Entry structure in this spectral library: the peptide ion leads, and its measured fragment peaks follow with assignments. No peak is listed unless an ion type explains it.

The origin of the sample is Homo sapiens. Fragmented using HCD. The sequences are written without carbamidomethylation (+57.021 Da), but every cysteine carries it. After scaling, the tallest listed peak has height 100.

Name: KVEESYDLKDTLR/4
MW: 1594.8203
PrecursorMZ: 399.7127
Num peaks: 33
136.076 100 immonium Y
175.119 17 y_1+
201.124 31 int. VE-CO
210.160 4 b_2-H2O+
223.108 15 int. SY-CO
228.171 8 b_2+
229.118 6 int. VE
251.103 7 int. SY
279.098 10 int. YD
288.203 8 y_2+
308.177 11 y_5-NH3++
316.690 23 y_5++
339.203 10 b_3-H2O+
346.126 4 int. EES
357.214 19 b_3+
366.130 7 int. SYD
373.233 46 y_6++
389.251 30 y_3+
421.740 6 y_7-H2O++
422.239 6 y_7-H2O++ isotope
430.746 59 y_7++
468.246 6 b_4-H2O+
486.259 18 b_4+
504.278 86 y_4+
512.278 38 y_8++
546.787 4 b_9++
555.279 18 b_5-H2O+
555.795 15 y_9++
573.289 18 b_5+
611.314 4 y_10-H2O++
632.373 57 y_5+
745.459 14 y_6+
860.485 13 y_7+
Reliability: 0.99

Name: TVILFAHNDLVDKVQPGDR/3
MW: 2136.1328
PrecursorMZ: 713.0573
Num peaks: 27
173.129 100 a_2+
175.119 40 y_1+
185.165 13 int. VI-CO
199.181 14 int. IL-CO
201.124 96 b_2+
213.160 12 int. VI
227.176 12 int. IL
228.134 14 int. VQ
314.207 48 b_3+
400.226 13 y_7++
427.293 15 b_4+
444.221 51 y_4+
563.816 15 y_10++
572.280 34 y_5+
608.651 19 y_16+++
646.349 55 y_17+++
671.346 30 y_6+
678.346 12 y_12++
746.879 34 y_13++
782.392 54 y_14++
799.446 16 y_7+
855.930 81 y_15++
912.475 76 y_16++
914.470 28 y_8+
969.018 90 y_17++
1013.540 13 y_9+
1124.609 14 b_10+
Reliability: 0.99

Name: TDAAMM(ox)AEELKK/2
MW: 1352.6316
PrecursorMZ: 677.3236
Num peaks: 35
129.102 65 y_1-H2O+
130.086 24 y_1-NH3+
143.082 8 int. AA
147.113 39 y_1+
159.077 9 int. DA-CO
187.072 12 int. DA
189.087 27 a_2+
201.088 8 int. AE
217.082 100 b_2+
242.187 10 int. LK
258.108 16 int. DAA
270.109 9 b_3-H2O+
274.123 9 int. AAM
275.208 27 y_2+
279.083 8 int. MM(ox)
288.119 87 b_3+
341.145 13 b_4-H2O+
350.120 10 int. AMM(ox)
359.156 31 b_4+
388.292 13 y_3+
432.729 8 y_7++
477.165 8 int. M(ox)AEE
498.251 11 y_8++
517.337 14 y_4+
569.287 11 y_10++
646.376 13 y_5+
717.414 35 y_6+
800.451 36 y_7-CH4SO+
864.451 29 y_7+
931.490 32 y_8-CH4SO+
995.489 36 y_8+
1002.530 28 y_9-CH4SO+
1066.526 20 y_9+
1073.565 16 y_10-CH4SO+
1137.558 9 y_10+
Reliability: 0.99